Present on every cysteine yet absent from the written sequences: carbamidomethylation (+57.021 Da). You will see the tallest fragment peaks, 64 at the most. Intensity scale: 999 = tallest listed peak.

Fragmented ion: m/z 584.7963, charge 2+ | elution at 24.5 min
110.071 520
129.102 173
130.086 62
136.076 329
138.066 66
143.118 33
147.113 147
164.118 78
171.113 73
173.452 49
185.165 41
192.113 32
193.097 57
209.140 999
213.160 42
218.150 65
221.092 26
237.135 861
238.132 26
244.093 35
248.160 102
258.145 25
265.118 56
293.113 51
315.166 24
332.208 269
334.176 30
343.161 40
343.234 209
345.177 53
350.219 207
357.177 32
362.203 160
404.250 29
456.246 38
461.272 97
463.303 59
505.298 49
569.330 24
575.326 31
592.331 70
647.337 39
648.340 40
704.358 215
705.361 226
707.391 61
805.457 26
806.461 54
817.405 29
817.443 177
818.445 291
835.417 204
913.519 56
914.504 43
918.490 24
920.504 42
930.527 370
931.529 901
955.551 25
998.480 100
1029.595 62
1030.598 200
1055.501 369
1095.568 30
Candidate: IGYENSTSVAK
Match probability: 0.99
PTMs: none; Elemental formula: C50H81N13O19; Theoretical neutral mass: 1167.5772 Da; Precursor error: +0.8 ppm; Intensity explained: 20%; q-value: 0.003; Protein: Aspartate ammonia-lyase (aspA2, A0AA86E0R0); Residues: 416-426; Species: Sulfurospirillum multivorans; Stretches of unproven order: E4-N5, S8-V9
Fragment annotation:
| m/z | ion |
|---|---|
| 129.102 | y1-H2O |
| 130.086 | y1-NH3 |
| 136.076 | Y immonium |
| 143.118 | a2 |
| 147.113 | y1 |
| 171.113 | b2 |
| 218.150 | y2 |
| 334.176 | b3 |
| 345.177 | y7-NH3++ |
| 404.250 | y4 |
| 505.298 | y5 |
| 592.331 | y6 |
| 817.405 | y8-H2O |
| 835.417 | y8 |
| 998.480 | y9 |
| 1055.501 | y10 |

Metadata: Species in the dataset: Sulfurospirillum multivorans and Sulfurospirillum cavolei NBRC 109482. Sample conditions: material: cells; extract: crude extract, short SDS gel cleanup. Enzyme used for proteolysis: trypsin. Mass spectrometer: Orbitrap Fusion. Fragmentation method: HCD.